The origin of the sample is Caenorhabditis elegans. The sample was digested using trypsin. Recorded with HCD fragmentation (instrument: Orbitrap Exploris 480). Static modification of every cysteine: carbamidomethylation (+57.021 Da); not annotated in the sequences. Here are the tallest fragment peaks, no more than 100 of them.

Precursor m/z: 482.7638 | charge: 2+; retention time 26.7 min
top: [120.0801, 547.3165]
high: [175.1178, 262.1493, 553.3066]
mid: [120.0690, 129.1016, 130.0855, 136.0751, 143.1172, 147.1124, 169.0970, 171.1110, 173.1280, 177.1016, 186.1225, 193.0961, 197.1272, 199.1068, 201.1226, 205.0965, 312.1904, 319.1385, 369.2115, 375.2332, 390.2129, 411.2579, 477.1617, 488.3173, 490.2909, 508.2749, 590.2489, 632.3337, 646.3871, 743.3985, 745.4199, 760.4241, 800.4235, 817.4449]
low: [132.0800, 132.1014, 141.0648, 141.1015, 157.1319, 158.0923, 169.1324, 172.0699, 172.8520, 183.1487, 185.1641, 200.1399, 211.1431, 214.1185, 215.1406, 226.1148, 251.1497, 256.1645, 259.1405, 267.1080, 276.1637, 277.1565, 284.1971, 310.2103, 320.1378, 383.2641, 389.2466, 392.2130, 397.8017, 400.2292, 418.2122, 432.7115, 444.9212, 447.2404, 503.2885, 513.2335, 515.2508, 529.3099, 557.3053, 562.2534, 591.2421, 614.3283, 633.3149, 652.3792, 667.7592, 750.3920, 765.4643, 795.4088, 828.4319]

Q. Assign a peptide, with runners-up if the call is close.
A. FGNVGTLTR
Confidence: almost certain
Lower-ranked matches: none

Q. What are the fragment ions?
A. [(120.0801, "immonium F"), (158.0923, "y1-NH3+"), (172.0699, "internal GN"), (175.1178, "y1+"), (177.1016, "a2+"), (186.1225, "internal NV-CO"), (205.0965, "b2+"), (214.1185, "internal NV"), (259.1405, "y2-NH3+"), (276.1637, "y2+"), (319.1385, "b3+"), (389.2466, "y3+"), (390.2129, "a4+"), (400.2292, "y8-H2O++"), (418.2122, "b4+"), (490.2909, "y4+"), (529.3099, "y5-H2O+"), (547.3165, "y5+"), (646.3871, "y6+"), (743.3985, "y7-NH3+"), (760.4241, "y7+"), (800.4235, "y8-NH3+"), (817.4449, "y8+")]